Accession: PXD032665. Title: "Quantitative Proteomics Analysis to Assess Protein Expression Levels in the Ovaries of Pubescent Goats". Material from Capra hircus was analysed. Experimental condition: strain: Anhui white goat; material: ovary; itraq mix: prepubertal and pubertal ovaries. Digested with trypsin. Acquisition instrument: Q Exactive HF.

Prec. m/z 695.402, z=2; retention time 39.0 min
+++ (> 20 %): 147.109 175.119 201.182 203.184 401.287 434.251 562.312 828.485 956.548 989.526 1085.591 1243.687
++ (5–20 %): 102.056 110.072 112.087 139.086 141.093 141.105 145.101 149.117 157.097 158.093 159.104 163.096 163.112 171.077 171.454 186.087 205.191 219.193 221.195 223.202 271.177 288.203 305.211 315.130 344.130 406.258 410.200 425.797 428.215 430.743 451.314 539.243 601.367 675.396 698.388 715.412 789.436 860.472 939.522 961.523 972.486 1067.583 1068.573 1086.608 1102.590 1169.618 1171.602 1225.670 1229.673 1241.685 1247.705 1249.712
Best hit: (itraq8)-EQLNAELLR
Estimated confidence: 99%
Elemental formula: C53[13C]7H104N17[15N]O19
Theoretical neutral mass: 1388.7930 Da
Matched intensity: 55%
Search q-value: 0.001
Ions assigned: 1085.59 b7-17, 175.12 y1, 956.55 y8, 434.25 b1, 989.53 b6, 828.49 y7, 562.31 b2, 401.29 y3, 715.41 y6, 675.40 b3, 271.18 y2-17, 789.44 b4, 939.52 y8-17, 860.47 b5, 601.37 y5, 102.06 imm E, 698.39 y6-17, 428.22 int. LNAE, 186.09 int. NA, 158.09 y1-17, 1102.59 b7, 112.09 imm R-17, 305.21 tag ion, 961.52 a6, 315.13 int. NAE, 406.26 a1, 288.20 y2, 972.49 b6-17